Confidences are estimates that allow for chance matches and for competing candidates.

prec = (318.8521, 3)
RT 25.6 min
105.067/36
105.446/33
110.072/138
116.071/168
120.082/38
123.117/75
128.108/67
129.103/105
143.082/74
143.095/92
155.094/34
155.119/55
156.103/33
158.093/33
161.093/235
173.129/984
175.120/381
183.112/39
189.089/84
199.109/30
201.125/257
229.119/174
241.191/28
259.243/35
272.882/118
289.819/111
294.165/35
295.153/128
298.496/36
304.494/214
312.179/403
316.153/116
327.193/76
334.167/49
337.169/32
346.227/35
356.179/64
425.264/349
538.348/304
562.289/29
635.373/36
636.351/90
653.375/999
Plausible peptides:
1) TSIDLIHR, 0.99
Formula: C41H71N13O13
Monoisotopic mass: 953.5294 Da
Precursor error: +5.3 ppm
Matched intensity: 74%
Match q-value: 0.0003
From protein: ATP-dependent RNA helicase MRH4, mitochondrial (MRH4, P53166)
Residues: 515-522
Species: Saccharomyces cerevisiae
Neutral mass: 953.534 Da
Stretches of unproven order: T1-S2
Annotation: 110.072 [H immonium] | 158.093 [y1-NH3] | 161.093 [a2] | 173.129 [internal SI-CO] | 175.120 [y1] | 183.112 [internal SI-H2O] | 189.089 [b2] | 201.125 [internal SI] | 229.119 [internal ID] | 295.153 [y2-NH3] | 312.179 [y2] | 316.153 [internal SID] | 327.193 [y5²⁺] | 425.264 [y3] | 538.348 [y4] | 636.351 [y5-NH3] | 653.375 [y5]

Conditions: This sample is of Saccharomyces cerevisiae origin. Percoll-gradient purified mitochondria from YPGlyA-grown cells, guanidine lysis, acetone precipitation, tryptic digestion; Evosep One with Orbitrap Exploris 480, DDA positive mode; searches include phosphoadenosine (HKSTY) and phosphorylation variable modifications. The sample: material: mitochondria; genotype: fmp40 deletion; method: Orbitrap Exploris 480, DDA positive mode. The enzyme used for digestion was trypsin. Ions fragmented via HCD.